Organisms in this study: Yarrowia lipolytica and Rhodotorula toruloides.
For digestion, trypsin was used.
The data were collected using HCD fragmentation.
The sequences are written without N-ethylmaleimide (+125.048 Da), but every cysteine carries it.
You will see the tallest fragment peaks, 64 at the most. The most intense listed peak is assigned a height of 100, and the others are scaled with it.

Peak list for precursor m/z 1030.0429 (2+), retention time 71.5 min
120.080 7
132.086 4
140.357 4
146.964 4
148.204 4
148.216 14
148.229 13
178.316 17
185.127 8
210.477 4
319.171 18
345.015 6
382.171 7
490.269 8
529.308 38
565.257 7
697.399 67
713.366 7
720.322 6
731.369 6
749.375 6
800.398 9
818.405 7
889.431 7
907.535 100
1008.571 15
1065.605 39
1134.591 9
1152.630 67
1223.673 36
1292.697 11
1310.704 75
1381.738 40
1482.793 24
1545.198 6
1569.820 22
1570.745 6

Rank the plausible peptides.
1. ALFGTSTASASGTPLPAPIGSR | confident, 99%

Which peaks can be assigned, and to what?
907.535  y9
1310.704  y14
697.399  y7
1152.630  y12
1381.738  y15
1065.605  y11
529.308  y5
1223.673  y13
1482.793  y16
1569.820  y17
319.171  y3
1008.571  y10
1292.697  y14-H2O
490.269  b5
185.127  b2
120.080  F immonium
818.405  b9-H2O
889.431  b10-H2O
749.375  b8
731.369  b8-H2O

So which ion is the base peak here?
The ion at m/z 907.535 is y9, corresponding to the last 9 residues (PLPAPIGSR), charge 1+.